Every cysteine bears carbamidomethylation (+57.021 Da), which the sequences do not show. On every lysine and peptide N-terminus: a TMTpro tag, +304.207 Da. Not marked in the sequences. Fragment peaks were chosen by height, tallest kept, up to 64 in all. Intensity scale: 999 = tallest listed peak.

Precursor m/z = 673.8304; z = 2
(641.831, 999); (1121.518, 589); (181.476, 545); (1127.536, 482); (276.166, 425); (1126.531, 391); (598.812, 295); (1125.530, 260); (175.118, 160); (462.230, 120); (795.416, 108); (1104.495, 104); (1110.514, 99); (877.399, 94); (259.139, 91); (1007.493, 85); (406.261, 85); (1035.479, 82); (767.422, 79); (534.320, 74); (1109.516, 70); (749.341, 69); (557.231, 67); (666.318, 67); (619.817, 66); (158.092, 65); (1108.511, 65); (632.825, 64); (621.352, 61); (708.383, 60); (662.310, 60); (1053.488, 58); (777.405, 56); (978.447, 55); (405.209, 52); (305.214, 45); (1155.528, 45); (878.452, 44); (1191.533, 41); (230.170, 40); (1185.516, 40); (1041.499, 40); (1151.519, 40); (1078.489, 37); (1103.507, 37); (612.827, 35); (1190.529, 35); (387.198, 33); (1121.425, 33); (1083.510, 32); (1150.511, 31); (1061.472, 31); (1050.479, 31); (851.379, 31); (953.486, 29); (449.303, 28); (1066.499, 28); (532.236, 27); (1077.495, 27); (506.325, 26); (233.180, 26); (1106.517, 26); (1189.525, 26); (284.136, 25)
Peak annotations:
175.118	y1+
276.166	y2+
405.209	y3+
406.261	b1+
534.320	b2+
621.352	b3+
708.383	b4+
795.416	b5+
158.092	y1-NH3+
259.139	y2-NH3+
387.198	y3-H2O+
662.310	y6-CH4SO+
749.341	y7-CH4SO+
877.399	y8-CH4SO+
777.405	b5-H2O+
878.452	b6-CH4SO+
1007.493	b7-CH4SO+
1053.488	b7-H2O+
506.325	a2+
767.422	a5+
641.831	prec-CH4SO++
305.214	tag ion
Interpretation: TQSSSM(+15.99)ETR - near certain, 99%
Molecular formula: C46[13C]7H92N14[15N]2O22S; Calculated monoisotopic mass: 1345.6468 Da; Intensity explained: 40%; Cleavages seen: 8 of 8; Species: Mus musculus; Measured neutral mass: 1345.646 Da

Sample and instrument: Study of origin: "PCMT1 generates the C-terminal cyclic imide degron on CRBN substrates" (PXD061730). Species in the dataset: Homo sapiens and Mus musculus. Recorded for this sample: run type: fraction series; material: hippocampus; tmt channels: wild type and Crbn knockout mice (4 each); fraction: 10. Proteins were proteolysed with trypsin. Spectra were acquired by HCD fragmentation; the instrument was Orbitrap Eclipse.